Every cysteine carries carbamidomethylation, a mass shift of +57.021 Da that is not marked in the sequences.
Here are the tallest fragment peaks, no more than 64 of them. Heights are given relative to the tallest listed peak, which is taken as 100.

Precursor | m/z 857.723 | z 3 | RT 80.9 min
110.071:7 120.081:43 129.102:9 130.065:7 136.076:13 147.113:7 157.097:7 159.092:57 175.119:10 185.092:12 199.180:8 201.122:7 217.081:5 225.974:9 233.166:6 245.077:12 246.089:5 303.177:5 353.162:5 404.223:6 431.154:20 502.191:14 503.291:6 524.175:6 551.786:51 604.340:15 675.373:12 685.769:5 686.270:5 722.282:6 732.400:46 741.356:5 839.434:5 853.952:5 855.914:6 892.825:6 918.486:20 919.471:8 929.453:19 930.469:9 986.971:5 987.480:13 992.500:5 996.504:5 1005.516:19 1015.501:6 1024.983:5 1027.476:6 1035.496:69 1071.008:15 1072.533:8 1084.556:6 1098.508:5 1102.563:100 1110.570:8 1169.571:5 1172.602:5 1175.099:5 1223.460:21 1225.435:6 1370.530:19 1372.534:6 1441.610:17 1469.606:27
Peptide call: DEWAPDFGPADFVPSWGATVTGAR, carrying a sodium ion in place of a proton (+21.982 Da) at an undetermined site (90%)
Annotation:
120.081  F immonium
157.097  internal PS-CO
159.092  W immonium
175.119  y1
185.092  internal PS
201.122  internal TV
217.081  a2
245.077  b2
303.177  y3
404.223  y4
431.154  b3
502.191  b4
503.291  y5
551.786  y11^2+
604.340  y6
675.373  y7
732.400  y8
855.914  y17^2+
918.486  y9
929.453  y18^2+
986.971  y19^2+
1005.516  y10
1035.496  y20^2+
1071.008  y21^2+
1084.556  y11-H2O
1102.563  y11
1223.460  b11
1370.530  b12
1441.610  a13
1469.606  b13

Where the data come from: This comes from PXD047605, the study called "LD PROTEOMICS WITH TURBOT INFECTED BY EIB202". The sample was obtained from Scophthalmus maximus. Conditions of this sample: material: liver lipid droplets; time: 48 hours post-injection; treatment: PBS injection (control). Digestion protease: trypsin. Fragment spectra were generated by HCD and measured on Q Exactive HF.